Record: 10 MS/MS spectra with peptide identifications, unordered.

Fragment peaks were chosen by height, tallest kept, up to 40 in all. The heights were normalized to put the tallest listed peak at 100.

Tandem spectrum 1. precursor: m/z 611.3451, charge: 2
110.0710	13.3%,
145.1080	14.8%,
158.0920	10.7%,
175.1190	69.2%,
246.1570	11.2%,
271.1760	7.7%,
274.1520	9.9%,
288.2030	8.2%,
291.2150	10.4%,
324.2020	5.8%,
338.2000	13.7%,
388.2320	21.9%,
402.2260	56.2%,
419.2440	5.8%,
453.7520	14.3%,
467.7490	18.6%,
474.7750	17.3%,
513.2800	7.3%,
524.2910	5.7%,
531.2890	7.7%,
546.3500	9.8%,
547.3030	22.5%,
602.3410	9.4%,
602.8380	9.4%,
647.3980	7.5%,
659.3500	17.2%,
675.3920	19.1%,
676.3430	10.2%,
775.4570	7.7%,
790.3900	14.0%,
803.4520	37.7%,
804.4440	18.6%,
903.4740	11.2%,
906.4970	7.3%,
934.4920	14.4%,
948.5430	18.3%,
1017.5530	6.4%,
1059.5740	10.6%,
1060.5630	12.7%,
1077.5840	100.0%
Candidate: [iTRAQ4plex]-EK[iTRAQ4plex]EQMLR, high, 99%
Precursor error: -2.8 ppm | Observed mass: 1220.676 Da
Ion assignments: 175.12 (y1+); 288.20 (y2+); 419.24 (y3+); 547.30 (y4+); 676.34 (y5+); 948.54 (y6+); 474.78 (y6++); 274.15 (b1+); 546.35 (b2+); 675.39 (b3+); 803.45 (b4+); 402.23 (b4++); 934.49 (b5+); 467.75 (b5++); 524.29 (b6++); 158.09 (y1-NH3+); 271.18 (y2-NH3+); 246.16 (a1+); 647.40 (a3+); 775.46 (a4+); 906.50 (a5+); 602.34 (p-H2O++); 602.84 (p-NH3++); 145.11 (tag ion)

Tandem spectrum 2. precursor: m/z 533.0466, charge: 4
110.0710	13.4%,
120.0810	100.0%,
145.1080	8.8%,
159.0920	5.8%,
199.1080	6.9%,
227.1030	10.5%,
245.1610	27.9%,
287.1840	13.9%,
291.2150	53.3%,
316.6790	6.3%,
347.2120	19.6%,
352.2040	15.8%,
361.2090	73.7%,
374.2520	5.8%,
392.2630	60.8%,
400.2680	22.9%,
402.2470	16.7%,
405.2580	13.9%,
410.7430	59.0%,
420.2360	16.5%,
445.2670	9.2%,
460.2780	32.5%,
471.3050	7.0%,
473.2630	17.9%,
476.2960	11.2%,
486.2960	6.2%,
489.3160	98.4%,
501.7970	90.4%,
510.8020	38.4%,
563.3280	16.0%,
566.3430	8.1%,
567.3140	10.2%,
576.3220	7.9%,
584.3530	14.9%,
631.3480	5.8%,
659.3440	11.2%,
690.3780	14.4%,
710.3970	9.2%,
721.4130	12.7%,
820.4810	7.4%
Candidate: [iTRAQ4plex]-AALPSHVVTMLDNFPTK[iTRAQ4plex], high, 99%
Precursor error: -1.0 ppm | Observed mass: 2128.157 Da
Ion assignments: 291.22 (y1+); 392.26 (y2+); 489.32 (y3+); 245.16 (y3++); 287.18 (b2+); 400.27 (b3+); 584.35 (b5+); 721.41 (b6+); 361.21 (b6++); 820.48 (b7+); 410.74 (b7++); 460.28 (b8++); 510.80 (b9++); 576.32 (b10++); 690.38 (b12++); 374.25 (y2-H2O+); 471.31 (y3-H2O+); 566.34 (b5-H2O+); 352.20 (b6-H2O++); 501.80 (b9-H2O++); 567.31 (b10-H2O++); 710.40 (p+++); 199.11 (internal-PT); 110.07 (immonium H); 120.08 (immonium F); 145.11 (tag ion)

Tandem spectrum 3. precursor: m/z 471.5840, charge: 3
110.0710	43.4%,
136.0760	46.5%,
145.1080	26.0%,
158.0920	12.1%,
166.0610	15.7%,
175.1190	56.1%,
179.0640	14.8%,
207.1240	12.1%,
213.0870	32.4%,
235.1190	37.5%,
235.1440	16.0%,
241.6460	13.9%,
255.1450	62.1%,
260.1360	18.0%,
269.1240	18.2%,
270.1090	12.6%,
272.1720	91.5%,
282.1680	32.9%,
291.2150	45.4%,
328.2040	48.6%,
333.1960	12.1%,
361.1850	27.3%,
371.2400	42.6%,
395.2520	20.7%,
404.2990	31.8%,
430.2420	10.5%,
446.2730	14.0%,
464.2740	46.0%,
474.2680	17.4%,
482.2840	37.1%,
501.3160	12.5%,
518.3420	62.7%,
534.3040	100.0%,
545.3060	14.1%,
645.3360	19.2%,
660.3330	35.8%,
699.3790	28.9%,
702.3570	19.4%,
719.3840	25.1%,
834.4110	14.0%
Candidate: [iTRAQ4plex]-HLSPDGQYVPR, high, 99%
Precursor error: -2.0 ppm | Observed mass: 1411.730 Da
Ion assignments: 175.12 (y1+); 272.17 (y2+); 371.24 (y3+); 534.30 (y4+); 719.38 (y6+); 834.41 (y7+); 282.17 (b1+); 395.25 (b2+); 482.28 (b3+); 241.65 (b3++); 158.09 (y1-NH3+); 255.15 (y2-NH3+); 645.34 (y5-NH3+); 702.36 (y6-NH3+); 464.27 (b3-H2O+); 213.09 (internal-PD); 270.11 (internal-PDG); 110.07 (immonium H); 136.08 (immonium Y); 145.11 (tag ion)

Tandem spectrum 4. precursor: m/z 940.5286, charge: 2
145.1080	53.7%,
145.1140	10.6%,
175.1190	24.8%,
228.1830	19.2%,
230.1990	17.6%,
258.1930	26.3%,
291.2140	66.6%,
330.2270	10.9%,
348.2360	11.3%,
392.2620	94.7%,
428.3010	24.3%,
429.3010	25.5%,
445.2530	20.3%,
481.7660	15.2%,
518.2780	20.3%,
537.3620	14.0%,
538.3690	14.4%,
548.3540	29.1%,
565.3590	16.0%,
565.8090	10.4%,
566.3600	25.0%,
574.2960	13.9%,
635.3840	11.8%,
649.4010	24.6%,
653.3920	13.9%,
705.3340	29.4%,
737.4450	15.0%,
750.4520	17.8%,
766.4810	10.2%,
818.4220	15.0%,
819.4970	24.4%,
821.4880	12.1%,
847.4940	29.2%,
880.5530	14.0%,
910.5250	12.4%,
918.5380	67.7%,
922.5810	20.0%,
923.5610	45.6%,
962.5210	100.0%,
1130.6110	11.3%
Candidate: [iTRAQ4plex]-LMEGK[iTRAQ4plex]DPATTGVTK[iTRAQ4plex], high, 99%
Precursor error: -1.3 ppm | Observed mass: 1879.043 Da
Ion assignments: 291.21 (y1+); 392.26 (y2+); 548.35 (y4+); 649.40 (y5+); 750.45 (y6+); 821.49 (y7+); 918.54 (y8+); 258.19 (b1+); 518.28 (b3+); 847.49 (b5+); 962.52 (b6+); 1130.61 (b8+); 565.81 (b8++); 230.20 (a1+); 819.50 (a5+); 330.23 (internal-GK[iTRAQ4plex]); 445.25 (internal-GK[iTRAQ4plex]D); 574.30 (internal-EGK[iTRAQ4plex]D); 145.11 (tag ion)

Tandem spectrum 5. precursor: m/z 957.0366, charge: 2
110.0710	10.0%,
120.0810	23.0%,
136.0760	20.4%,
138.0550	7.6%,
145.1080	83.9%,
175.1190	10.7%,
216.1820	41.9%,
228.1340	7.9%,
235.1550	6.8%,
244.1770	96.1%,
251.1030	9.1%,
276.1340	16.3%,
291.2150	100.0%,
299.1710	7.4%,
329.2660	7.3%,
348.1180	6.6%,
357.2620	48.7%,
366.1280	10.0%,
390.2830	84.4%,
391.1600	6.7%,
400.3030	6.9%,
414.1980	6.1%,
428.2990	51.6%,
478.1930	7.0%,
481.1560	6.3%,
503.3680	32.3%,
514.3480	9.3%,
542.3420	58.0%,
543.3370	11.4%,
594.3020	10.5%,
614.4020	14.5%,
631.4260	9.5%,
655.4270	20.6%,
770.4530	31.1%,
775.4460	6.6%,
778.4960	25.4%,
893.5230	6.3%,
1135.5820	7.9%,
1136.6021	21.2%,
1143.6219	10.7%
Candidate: [iTRAQ4plex]-VIANLDYSDFQIVK[iTRAQ4plex], high, 99%
Precursor error: +1.9 ppm | Observed mass: 1912.059 Da
Ion assignments: 291.22 (y1+); 390.28 (y2+); 503.37 (y3+); 631.43 (y4+); 778.50 (y5+); 893.52 (y6+); 1143.62 (y8+); 244.18 (b1+); 357.26 (b2+); 428.30 (b3+); 542.34 (b4+); 655.43 (b5+); 770.45 (b6+); 1135.58 (b9+); 614.40 (y4-NH3+); 216.18 (a1+); 329.27 (a2+); 400.30 (a3+); 514.35 (a4+); 228.13 (internal-NL); 251.10 (internal-YS); 276.13 (internal-FQ); 299.17 (internal-IAN); 348.12 (internal-DYS-H2O); 366.13 (internal-DYS); 391.16 (internal-DFQ); 414.20 (internal-ANLD); 478.19 (internal-SDFQ); 481.16 (internal-DYSD); 120.08 (immonium F); 136.08 (immonium Y); 145.11 (tag ion)

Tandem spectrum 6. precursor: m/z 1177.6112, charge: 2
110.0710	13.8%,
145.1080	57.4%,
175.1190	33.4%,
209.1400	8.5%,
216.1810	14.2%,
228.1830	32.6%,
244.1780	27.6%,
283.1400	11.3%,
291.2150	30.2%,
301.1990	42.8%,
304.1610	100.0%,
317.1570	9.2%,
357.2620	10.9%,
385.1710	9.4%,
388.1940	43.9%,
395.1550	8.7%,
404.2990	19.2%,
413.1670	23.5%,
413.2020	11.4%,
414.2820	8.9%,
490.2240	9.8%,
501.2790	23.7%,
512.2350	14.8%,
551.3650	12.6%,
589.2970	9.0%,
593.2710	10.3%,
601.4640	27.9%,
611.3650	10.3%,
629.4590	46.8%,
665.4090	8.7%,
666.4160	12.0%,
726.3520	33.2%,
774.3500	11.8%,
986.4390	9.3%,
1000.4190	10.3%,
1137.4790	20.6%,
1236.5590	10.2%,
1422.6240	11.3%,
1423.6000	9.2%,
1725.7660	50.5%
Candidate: [iTRAQ4plex]-VLK[iTRAQ4plex]PGGAFYFMEHVADER, high, 99%
Precursor error: -2.3 ppm | Observed mass: 2353.208 Da
Ion assignments: 175.12 (y1+); 304.16 (y2+); 490.22 (y4+); 589.30 (y5+); 726.35 (y6+); 986.44 (y8+); 1725.77 (y15+); 244.18 (b1+); 357.26 (b2+); 629.46 (b3+); 611.37 (b9++); 216.18 (a1+); 601.46 (a3+); 283.14 (internal-PGGA); 593.27 (internal-PGGAFY); 110.07 (immonium H); 145.11 (tag ion)

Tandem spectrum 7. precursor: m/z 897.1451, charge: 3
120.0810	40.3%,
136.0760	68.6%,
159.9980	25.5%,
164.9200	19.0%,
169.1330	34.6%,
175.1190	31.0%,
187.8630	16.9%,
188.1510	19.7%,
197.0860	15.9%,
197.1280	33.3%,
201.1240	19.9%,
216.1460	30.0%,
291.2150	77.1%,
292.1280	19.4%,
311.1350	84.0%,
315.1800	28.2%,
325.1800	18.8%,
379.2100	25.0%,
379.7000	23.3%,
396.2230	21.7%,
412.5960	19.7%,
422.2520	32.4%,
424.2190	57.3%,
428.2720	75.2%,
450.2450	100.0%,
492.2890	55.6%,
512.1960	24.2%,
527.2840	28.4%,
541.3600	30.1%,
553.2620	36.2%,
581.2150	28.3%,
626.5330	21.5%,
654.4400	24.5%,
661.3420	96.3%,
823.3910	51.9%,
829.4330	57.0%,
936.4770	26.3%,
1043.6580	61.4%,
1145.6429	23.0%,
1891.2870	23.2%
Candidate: [iTRAQ4plex]-AYAPGGPAYQPVVEAFGTDILHK[iTRAQ4plex], fairly high, 90%
Precursor error: -0.8 ppm | Observed mass: 2688.413 Da
Ion assignments: 291.22 (y1+); 428.27 (y2+); 541.36 (y3+); 654.44 (y4+); 1145.64 (y9+); 216.15 (b1+); 379.21 (b2+); 450.25 (b3+); 661.34 (b6+); 829.43 (b8+); 188.15 (a1+); 422.25 (a3+); 169.13 (internal-PV-CO); 197.13 (internal-PV); 292.13 (internal-YQ); 120.08 (immonium F); 136.08 (immonium Y)

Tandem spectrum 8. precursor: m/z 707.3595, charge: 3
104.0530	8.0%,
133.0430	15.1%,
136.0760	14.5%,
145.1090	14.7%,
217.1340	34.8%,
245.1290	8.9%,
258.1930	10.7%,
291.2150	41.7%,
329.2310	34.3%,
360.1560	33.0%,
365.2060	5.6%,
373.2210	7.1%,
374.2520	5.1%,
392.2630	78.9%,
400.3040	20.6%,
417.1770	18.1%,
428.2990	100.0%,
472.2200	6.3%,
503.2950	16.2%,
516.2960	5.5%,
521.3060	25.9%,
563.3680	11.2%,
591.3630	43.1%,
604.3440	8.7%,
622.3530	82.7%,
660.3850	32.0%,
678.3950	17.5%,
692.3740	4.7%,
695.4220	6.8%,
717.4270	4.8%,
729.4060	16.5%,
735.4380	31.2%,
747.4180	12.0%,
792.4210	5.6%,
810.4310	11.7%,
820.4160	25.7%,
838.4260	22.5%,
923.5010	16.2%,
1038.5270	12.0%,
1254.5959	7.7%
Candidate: [iTRAQ4plex]-IAVYSC[Carbamidomethyl]PFDGMITETK[iTRAQ4plex], high, 99%
Precursor error: -0.3 ppm | Observed mass: 2119.057 Da
Ion assignments: 291.22 (y1+); 392.26 (y2+); 521.31 (y3+); 622.35 (y4+); 735.44 (y5+); 923.50 (y7+); 1038.53 (y8+); 258.19 (b1+); 329.23 (b2+); 428.30 (b3+); 591.36 (b4+); 678.40 (b5+); 838.43 (b6+); 1254.60 (b10+); 374.25 (y2-H2O+); 503.30 (y3-H2O+); 604.34 (y4-H2O+); 717.43 (y5-H2O+); 660.39 (b5-H2O+); 820.42 (b6-H2O+); 400.30 (a3+); 563.37 (a4+); 810.43 (a6+); 217.13 (internal-PF-CO); 245.13 (internal-PF); 360.16 (internal-PFD); 417.18 (internal-PFDG); 104.05 (immonium M); 133.04 (immonium C(cam)); 136.08 (immonium Y); 145.11 (tag ion)

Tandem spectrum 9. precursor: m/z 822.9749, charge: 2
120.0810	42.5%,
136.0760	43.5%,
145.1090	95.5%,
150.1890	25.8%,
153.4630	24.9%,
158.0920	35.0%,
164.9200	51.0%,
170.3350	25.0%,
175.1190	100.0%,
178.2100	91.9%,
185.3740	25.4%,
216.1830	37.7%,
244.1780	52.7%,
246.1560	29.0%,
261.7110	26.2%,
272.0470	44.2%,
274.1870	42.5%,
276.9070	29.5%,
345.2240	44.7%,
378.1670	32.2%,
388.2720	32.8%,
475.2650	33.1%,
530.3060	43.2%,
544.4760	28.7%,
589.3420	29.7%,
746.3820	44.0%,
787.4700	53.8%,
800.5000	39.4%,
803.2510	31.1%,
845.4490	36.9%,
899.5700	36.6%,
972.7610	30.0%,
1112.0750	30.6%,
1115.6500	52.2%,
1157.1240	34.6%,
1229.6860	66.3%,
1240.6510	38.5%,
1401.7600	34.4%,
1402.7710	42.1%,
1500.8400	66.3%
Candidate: [iTRAQ4plex]-VTANSEVVIITAGAR, high, 99%
Precursor error: +1.5 ppm | Observed mass: 1643.935 Da
Ion assignments: 175.12 (y1+); 246.16 (y2+); 475.27 (y5+); 800.50 (y8+); 899.57 (y9+); 1115.65 (y11+); 1229.69 (y12+); 1401.76 (y14+); 244.18 (b1+); 345.22 (b2+); 530.31 (b4+); 746.38 (b6+); 845.45 (b7+); 158.09 (y1-NH3+); 216.18 (a1+); 388.27 (a3+); 145.11 (tag ion); 1402.77 (y14+ iso1)

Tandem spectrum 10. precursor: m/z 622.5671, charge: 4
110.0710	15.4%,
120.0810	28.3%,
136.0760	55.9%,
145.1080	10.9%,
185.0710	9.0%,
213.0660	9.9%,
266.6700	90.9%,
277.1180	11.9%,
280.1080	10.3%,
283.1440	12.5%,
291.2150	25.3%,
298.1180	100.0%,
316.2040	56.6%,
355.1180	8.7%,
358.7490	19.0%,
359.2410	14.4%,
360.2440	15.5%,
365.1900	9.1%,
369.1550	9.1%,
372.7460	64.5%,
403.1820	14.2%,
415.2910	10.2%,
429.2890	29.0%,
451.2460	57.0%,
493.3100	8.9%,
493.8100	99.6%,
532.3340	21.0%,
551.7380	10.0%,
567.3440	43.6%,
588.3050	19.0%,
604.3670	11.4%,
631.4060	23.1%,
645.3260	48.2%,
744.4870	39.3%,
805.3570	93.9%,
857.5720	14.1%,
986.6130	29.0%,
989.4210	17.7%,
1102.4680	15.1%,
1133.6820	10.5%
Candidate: [iTRAQ4plex]-K[iTRAQ4plex]DVILQDDDVEC[Carbamidomethyl]TM[Oxidation]TEK[iTRAQ4plex], fairly high, 90%
Precursor error: +5.9 ppm | Observed mass: 2486.239 Da
Ion assignments: 291.22 (y1+); 532.33 (b2+); 266.67 (b2++); 631.41 (b3+); 316.20 (b3++); 744.49 (b4+); 372.75 (b4++); 857.57 (b5+); 429.29 (b5++); 145.11 (tag ion)

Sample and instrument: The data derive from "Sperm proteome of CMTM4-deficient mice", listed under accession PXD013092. The biological source of the sample is Mus musculus. The sample: material: sperm; itraq mix: Cmtm4 knockout and wild type. Enzyme: trypsin. Instrument of acquisition: Q Exactive.